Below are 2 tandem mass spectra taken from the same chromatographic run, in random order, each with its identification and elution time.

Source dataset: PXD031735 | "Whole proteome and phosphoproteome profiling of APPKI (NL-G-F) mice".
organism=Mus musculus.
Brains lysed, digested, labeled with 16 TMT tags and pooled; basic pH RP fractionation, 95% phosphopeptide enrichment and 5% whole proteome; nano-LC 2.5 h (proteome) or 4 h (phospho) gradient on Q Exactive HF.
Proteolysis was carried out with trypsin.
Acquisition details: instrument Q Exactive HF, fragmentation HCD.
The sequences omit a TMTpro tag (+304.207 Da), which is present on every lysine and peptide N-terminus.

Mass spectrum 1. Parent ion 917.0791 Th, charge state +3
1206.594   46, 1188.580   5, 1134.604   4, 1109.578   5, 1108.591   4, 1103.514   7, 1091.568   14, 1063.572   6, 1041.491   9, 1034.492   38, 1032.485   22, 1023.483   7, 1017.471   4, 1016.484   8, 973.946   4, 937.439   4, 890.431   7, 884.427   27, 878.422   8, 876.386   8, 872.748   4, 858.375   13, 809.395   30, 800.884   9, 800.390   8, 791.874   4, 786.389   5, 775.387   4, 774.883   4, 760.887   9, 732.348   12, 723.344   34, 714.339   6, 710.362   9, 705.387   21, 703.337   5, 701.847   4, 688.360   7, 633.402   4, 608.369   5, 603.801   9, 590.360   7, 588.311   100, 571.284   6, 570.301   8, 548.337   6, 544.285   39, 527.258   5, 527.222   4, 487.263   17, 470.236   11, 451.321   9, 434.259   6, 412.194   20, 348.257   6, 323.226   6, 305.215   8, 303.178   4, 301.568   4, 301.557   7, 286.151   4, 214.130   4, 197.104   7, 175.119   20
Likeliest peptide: ERDSGLEDGRES[Phospho]PSFDTPSQR
Conf.: probable
Peak identities: 175.12 y(1), 303.18 y(2), 487.26 y(4), 588.31 y(5), 703.34 y(6), 937.44 y(8), 1034.49 y(9), 434.26 b(1), 590.36 b(2), 705.39 b(3), 1091.57 b(7), 1206.59 b(8), 603.80 b(8)^2, 710.36 b(10)^2, 774.88 b(11)^2, 858.38 b(12)^2, 286.15 y(2)-17, 470.24 y(4)-17, 570.30 y(5)-18, 571.28 y(5)-17, 1016.48 y(9)-18, 1017.47 y(9)-17, 1103.51 y(10)-98, 723.34 y(13)-98^2, 973.95 y(18)-98^2, 688.36 b(3)-17, 775.39 b(4)-17, 1188.58 b(8)-18, 701.85 b(10)-17^2, 809.40 b(12)-98^2, 1032.49 b(16)-98^2, 1063.57 a(7), 884.43 p-98^3, 214.13 internal GR, 305.22 tag ion
Retention time: 31.4 min

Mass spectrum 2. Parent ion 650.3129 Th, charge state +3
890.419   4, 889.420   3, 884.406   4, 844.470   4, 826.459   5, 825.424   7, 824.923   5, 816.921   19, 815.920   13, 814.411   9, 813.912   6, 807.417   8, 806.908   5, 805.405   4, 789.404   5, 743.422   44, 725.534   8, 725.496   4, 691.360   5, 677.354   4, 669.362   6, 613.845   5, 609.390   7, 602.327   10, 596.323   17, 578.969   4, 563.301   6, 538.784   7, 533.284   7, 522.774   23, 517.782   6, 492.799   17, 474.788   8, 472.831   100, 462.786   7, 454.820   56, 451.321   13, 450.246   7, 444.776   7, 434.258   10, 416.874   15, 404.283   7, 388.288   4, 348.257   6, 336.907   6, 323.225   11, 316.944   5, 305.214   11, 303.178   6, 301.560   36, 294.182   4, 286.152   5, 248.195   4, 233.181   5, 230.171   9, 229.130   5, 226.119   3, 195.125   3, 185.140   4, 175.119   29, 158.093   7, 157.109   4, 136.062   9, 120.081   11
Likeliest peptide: EEQNRT[Phospho]PLM[Oxidation]FQR
Conf.: secure
Peak identities: 175.12 y(1), 303.18 y(2), 450.25 y(3), 807.42 y(6), 434.26 b(1), 563.30 b(2), 691.36 b(3), 805.41 b(4), 157.11 y(1)-18, 158.09 y(1)-17, 286.15 y(2)-17, 533.28 y(4)-64, 743.42 y(6)-64, 522.77 b(6)-98^2, 120.08 F immonium, 305.21 tag ion
Retention time: 31.3 min